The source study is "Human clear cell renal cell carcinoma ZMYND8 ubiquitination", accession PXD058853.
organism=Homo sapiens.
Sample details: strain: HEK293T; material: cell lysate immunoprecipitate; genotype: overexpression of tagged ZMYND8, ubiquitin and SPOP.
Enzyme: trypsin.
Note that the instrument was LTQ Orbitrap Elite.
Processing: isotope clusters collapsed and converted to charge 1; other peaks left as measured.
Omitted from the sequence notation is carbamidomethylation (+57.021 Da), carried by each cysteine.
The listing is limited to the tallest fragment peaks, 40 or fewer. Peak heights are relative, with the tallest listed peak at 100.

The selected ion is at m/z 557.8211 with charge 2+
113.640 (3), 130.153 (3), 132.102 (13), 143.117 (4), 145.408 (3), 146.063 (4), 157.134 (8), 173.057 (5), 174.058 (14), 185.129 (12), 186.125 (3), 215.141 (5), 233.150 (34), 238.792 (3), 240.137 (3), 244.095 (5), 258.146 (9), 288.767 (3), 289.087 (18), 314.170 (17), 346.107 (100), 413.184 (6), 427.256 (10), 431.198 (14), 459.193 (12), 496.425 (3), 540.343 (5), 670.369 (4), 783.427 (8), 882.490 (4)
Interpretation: IAELLENVTL (0.99)
PTMs: none | Formula: C50H87N11O17 | Theoretical neutral mass: 1113.6281 Da | Precursor mass error: -0.4 ppm | Cleavages seen: 7 of 9 | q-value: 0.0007 | Taxon: Homo sapiens | Peptide ends: one end was not made by the enzyme | Order taken from the database: I1-A2, E6-N7
Fragment assignments:
132.102,y1
157.134,a2
185.129,b2
215.141,y2-H2O
233.150,y2
314.170,b3
427.256,b4
540.343,b5
670.369,y6-H2O
783.427,b7
882.490,b8